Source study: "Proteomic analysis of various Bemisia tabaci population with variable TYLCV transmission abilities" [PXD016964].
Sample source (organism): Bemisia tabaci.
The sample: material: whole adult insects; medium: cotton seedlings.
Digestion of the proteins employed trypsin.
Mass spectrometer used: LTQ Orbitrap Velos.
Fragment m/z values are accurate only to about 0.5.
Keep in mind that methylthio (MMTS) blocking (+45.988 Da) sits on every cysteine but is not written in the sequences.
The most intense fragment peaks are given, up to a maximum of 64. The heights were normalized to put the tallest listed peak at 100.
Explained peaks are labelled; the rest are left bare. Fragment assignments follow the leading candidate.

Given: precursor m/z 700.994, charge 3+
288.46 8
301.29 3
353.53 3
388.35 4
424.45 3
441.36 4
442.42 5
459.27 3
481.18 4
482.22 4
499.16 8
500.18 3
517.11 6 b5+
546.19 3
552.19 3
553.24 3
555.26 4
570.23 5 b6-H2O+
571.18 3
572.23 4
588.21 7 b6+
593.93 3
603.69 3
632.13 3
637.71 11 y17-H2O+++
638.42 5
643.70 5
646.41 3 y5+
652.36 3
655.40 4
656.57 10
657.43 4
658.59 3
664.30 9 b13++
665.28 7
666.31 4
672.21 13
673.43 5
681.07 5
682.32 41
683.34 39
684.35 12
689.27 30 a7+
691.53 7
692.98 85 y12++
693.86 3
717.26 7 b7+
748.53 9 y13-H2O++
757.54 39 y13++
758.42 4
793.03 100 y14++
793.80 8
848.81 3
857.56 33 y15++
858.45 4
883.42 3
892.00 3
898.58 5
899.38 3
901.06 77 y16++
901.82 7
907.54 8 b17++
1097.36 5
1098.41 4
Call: DGQSEAEPPVTESKNEDLR (confidence 90%)
Elemental formula: C85H137N25O37
Monoisotopic mass: 2099.9607 Da
Explained intensity: 59%
Protein match: Nuclear protein MDM1 (BEMITA_LOCUS89, A0AAI8Y5X9)
Position in protein: 109-127
Taxon: Bemisia tabaci
Precursor neutral mass: 2099.960 Da